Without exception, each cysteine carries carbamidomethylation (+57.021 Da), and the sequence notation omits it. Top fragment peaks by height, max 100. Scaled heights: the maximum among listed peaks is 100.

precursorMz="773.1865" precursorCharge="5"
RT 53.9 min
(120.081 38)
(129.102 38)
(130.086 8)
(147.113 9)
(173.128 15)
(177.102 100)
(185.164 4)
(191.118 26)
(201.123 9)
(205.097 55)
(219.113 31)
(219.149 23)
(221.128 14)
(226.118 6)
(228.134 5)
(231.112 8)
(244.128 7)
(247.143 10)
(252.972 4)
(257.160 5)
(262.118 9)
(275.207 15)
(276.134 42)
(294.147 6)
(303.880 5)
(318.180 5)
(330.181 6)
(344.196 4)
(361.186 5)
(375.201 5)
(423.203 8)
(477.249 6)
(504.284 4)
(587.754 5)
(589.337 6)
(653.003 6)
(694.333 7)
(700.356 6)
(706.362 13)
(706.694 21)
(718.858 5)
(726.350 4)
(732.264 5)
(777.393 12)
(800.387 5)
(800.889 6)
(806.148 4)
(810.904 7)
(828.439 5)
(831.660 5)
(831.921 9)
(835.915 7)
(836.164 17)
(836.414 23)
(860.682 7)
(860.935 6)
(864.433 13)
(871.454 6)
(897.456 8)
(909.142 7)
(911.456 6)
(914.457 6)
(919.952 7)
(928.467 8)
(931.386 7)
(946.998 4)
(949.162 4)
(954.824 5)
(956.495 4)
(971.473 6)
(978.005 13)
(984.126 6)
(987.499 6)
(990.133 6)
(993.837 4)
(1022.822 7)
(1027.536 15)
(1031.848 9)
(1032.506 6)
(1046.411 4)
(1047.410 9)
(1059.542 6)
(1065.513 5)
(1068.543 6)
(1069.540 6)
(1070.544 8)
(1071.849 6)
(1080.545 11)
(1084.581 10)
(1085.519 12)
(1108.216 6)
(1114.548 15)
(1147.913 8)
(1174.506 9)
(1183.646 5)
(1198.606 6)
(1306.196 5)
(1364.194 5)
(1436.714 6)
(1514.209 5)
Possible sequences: {"GFAFVTFDDHDTVDKIVVQKYHTINGHNCEVKK": "secure, 99%"}
PTMs: only the fixed ones
Elemental formula: C173H261N47O52S
Error: +0.4 ppm
Share of listed intensity explained: 44%
Source protein: Heterogeneous nuclear ribonucleoprotein A3 (HNRNPA3, P51991)
Taxon: Homo sapiens
Residues the ladder does not order: G1-F2, V5-T6, F7-D9, D11-I16, H22-T23, N28-V31
Identified fragments: F immonium at 120.081, y1-H2O at 129.102, y1-NH3 at 130.086, y1 at 147.113, a2 at 177.102, b2 at 205.097, y2 at 275.207, b3 at 276.134, internal AFV at 318.180, b4 at 423.203, y12(2+) at 718.858, y6 at 777.393, y13(2+) at 800.387, y13(2+) iso1 at 800.889, y14(2+) at 864.433, y23(3+) at 909.142, y7 at 914.457, y15-NH3(2+) at 919.952, y15(2+) at 928.467, y24(3+) at 954.824, y8 at 971.473, y16(2+) at 978.005, y17(2+) at 1027.536, y27(3+) at 1080.545, y9 at 1085.519, y10 at 1198.606, y12 at 1436.714

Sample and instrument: The sample under study is from Homo sapiens. The sample: clinical group: histologically normal; time: fetal; material: ovary; extract: basic reversed-phase peptide fractionation; method: basic reversed-phase fractionation, LTQ Orbitrap Elite; fraction: 01. Digestion of the proteins employed trypsin. Dissociation method: HCD.